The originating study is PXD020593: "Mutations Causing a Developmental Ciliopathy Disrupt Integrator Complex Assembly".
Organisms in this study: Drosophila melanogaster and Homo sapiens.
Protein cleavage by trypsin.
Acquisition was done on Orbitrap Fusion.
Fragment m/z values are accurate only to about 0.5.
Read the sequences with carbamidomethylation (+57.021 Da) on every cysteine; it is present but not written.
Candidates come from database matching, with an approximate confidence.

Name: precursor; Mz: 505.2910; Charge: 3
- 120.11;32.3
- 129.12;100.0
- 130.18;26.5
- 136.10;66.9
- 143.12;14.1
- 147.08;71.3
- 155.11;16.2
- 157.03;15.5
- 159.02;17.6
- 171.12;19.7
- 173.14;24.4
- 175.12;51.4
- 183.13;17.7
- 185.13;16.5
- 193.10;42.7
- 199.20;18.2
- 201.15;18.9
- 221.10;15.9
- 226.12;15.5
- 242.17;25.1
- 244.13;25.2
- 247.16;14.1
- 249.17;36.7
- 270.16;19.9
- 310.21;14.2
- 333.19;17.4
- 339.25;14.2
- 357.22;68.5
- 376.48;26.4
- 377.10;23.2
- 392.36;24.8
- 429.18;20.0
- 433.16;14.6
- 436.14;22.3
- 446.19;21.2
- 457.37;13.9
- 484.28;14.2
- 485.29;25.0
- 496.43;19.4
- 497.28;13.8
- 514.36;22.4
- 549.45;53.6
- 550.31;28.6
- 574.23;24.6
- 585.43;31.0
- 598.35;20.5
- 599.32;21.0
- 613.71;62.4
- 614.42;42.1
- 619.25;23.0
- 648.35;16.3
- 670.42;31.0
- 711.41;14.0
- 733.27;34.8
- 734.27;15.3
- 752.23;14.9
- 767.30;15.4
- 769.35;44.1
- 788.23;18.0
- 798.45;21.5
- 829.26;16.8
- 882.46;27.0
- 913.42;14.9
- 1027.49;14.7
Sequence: SSLGAANDSLLKPLK (confident)
Elemental formula: C66H116N18O22
Monoisotopic mass: 1512.8512 Da
Explained intensity: 37%
Cleavages seen: 11 of 14
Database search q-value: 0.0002
Precursor neutral mass: 1512.851 Da
Fragment assignments: y1 at 147.08 | y3 at 357.22 | y4 at 485.29 | y5 at 598.35 | y6 at 711.41 | y7 at 798.45 | y8 at 913.42 | y8²⁺ at 457.37 | y9 at 1027.49 | y9²⁺ at 514.36 | y11²⁺ at 585.43 | y12²⁺ at 613.71 | y13²⁺ at 670.42 | b2 at 175.12 | y1-H2O at 129.12 | y2-H2O at 242.17 | y3-H2O at 339.25 | b2-H2O at 157.03 | b3-H2O at 270.16